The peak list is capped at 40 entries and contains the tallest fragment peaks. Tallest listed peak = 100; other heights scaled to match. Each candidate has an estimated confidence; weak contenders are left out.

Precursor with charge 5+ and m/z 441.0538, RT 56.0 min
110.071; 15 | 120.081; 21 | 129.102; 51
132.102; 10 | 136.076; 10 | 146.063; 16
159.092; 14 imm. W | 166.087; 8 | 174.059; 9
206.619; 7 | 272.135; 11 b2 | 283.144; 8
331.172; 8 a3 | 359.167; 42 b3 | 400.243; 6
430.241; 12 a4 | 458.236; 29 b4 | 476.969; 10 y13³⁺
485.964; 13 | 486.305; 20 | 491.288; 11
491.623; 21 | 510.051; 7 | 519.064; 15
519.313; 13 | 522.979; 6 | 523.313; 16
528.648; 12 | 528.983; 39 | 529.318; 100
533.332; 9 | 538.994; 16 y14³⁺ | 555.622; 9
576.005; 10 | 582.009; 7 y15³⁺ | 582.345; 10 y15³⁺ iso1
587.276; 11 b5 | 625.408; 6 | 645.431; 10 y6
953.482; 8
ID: RDSVEWEGRSLLKALVKKS
Conf.: good, 90%
Modified residues: none; Elemental formula: C97H165N29O29; Theoretical neutral mass: 2200.2328 Da; Explained intensity: 27%; Protein's organism: Homo sapiens; Observed mass: 2200.233 Da; Order not fixed by the main ion series: R1-D2, E7-K13, A14-S19

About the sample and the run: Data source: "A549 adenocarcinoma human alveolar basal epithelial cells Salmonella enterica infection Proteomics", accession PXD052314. Organisms in this study: Escherichia coli and Homo sapiens. Conditions of this sample: strain: A549; material: cells. Undigested sample; no protease applied. Spectra were acquired by HCD fragmentation; the instrument was Orbitrap Exploris 480.